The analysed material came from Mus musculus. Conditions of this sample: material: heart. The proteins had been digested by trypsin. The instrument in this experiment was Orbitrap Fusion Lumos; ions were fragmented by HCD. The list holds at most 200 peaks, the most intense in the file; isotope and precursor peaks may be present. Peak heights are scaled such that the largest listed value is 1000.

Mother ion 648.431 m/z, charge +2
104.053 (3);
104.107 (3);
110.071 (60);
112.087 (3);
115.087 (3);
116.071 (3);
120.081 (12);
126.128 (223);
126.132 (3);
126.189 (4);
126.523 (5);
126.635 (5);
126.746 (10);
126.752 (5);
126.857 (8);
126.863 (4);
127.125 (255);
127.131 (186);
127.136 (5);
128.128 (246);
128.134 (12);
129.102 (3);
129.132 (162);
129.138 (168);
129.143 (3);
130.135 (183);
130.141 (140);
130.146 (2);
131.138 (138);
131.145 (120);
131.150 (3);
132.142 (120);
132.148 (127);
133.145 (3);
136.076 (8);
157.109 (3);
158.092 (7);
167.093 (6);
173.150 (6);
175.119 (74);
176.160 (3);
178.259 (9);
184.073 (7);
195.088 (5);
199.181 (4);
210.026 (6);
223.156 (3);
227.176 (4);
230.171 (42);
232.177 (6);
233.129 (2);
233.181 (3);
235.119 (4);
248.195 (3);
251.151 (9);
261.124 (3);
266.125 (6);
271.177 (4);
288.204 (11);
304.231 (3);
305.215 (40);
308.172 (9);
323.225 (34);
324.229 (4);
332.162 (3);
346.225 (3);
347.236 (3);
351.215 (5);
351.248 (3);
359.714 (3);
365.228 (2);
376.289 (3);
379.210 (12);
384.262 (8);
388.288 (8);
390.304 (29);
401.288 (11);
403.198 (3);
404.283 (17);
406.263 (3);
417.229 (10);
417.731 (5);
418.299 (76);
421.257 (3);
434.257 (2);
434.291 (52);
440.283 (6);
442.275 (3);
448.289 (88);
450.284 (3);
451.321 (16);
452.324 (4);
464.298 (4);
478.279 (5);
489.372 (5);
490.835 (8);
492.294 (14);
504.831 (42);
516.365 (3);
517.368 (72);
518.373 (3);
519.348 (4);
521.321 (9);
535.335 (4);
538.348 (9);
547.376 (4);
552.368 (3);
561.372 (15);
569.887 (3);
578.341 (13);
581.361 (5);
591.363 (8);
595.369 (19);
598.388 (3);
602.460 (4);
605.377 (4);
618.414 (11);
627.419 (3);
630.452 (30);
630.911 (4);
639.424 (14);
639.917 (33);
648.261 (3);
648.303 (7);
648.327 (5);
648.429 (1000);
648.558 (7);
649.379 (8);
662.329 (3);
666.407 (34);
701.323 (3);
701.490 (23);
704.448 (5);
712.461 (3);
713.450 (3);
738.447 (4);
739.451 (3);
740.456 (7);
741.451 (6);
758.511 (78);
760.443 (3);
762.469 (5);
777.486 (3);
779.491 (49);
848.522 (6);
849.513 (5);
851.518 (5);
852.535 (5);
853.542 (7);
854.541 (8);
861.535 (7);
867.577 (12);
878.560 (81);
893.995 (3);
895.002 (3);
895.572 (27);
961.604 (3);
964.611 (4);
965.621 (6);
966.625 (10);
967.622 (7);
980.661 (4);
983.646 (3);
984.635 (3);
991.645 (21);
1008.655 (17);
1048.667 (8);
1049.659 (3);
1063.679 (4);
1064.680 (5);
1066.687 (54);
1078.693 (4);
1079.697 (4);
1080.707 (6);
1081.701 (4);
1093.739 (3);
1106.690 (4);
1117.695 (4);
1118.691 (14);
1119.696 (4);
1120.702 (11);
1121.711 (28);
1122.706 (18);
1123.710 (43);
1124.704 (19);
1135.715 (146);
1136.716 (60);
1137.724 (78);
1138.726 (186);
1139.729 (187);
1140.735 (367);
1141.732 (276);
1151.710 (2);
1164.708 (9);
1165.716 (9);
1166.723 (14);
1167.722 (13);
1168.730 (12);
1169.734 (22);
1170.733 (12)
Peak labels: 110.071 (Imm-H); 112.087 (Imm-R-NH3); 126.128 (reporter ion); 126.132 (reporter ion); 127.125 (reporter ion); 127.131 (reporter ion); 127.136 (reporter ion); 128.128 (reporter ion); 128.134 (reporter ion); 129.132 (reporter ion); 129.138 (reporter ion); 129.143 (reporter ion); 130.135 (reporter ion); 130.141 (reporter ion); 130.146 (reporter ion); 131.138 (reporter ion); 131.145 (reporter ion); 131.150 (reporter ion); 132.142 (reporter ion); 132.148 (reporter ion); 133.145 (reporter ion); 157.109 (y1-H2O); 158.092 (y1-NH3); 175.119 (y1); 266.125 (AGH internal); 271.177 (y2-NH3); 288.204 (y2); 305.215 (cleaved tag); 308.172 (GHL internal); 379.210 (IAGH internal); 384.262 (y3-NH3); 390.304 (a1); 401.288 (y3); 418.299 (b1); 421.257 (GHLL internal); 448.289 (b6^2+); 489.372 (a2); 504.831 (b7^2+); 517.368 (b2); 518.373 (b2 isotope); 521.321 (y4-NH3); 538.348 (y4); 552.368 (b8-H2O^2+); 561.372 (b8^2+); 578.341 (y5-NH3); 595.369 (y5); 602.460 (a3); 630.452 (b3); 639.424 (precursor-H2O^2+); 639.917 (precursor-NH3^2+); 648.429 (precursor^2+); 666.407 (y6); 701.490 (b4); 758.511 (b5); 762.469 (y7-NH3); 779.491 (y7); 861.535 (y8-NH3); 867.577 (a6); 878.560 (y8); 895.572 (b6); 980.661 (a7); 1008.655 (b7)
Possible identities:
1) (tmtpro)-LVIAGHLLR (0.99)
Molecular formula: C54[13C]7H107N15[15N]2O13; Calculated mass: 1294.8410 Da; Matched intensity: 64%; Backbone bonds with an ion: 8 of 8; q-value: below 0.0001; Protein: Short-chain specific acyl-CoA dehydrogenase, mitochondrial (Acads, Q07417); Neutral mass: 1294.847 Da; Stretches of unproven order: none